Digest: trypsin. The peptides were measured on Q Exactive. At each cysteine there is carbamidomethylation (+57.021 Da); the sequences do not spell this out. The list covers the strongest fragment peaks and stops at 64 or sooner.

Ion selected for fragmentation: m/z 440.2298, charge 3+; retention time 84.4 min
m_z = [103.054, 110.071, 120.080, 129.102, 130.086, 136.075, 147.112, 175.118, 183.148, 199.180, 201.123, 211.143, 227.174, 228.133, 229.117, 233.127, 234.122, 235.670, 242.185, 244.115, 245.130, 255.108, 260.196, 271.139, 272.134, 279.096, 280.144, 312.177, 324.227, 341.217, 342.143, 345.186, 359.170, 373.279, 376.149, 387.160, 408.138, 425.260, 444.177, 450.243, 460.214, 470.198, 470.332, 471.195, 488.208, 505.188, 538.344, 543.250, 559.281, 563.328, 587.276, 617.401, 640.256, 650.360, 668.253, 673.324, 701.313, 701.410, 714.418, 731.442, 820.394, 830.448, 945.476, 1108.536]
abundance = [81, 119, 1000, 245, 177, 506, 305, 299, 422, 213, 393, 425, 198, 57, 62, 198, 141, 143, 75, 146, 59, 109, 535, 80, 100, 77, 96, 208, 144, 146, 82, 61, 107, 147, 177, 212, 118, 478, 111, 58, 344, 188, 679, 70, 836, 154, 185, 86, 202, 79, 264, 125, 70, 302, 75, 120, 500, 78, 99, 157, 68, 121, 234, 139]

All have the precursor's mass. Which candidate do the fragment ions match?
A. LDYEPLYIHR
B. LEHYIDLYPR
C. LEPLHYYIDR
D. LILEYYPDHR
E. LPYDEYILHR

Selected: E, LPYDEYILHR. b and y ion matches: 5 for A, 3 for B, 1 for C, 3 for D and 9 for E.

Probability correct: 99%
Fragment annotation:
m/z 110.071: Imm-H
m/z 136.075: Imm-Y
m/z 175.118: y1
m/z 183.148: a2
m/z 211.143: b2
m/z 312.177: y2
m/z 376.149: internal PYD
m/z 408.138: internal YDE
m/z 425.260: y3
m/z 505.188: internal PYDE
m/z 538.344: y4
m/z 668.253: internal PYDEY
m/z 701.410: y5
m/z 830.448: y6
m/z 945.476: y7
m/z 1108.536: y8
Apparently also in the isolation window: DRDTVNFPILK/3 at m/z 439.91, with y1 147.112, y2 260.196, b2 272.134, y3 373.279, b3 387.160, y4 470.332, b4 488.208, b5 587.276, y5 617.401, y6 731.442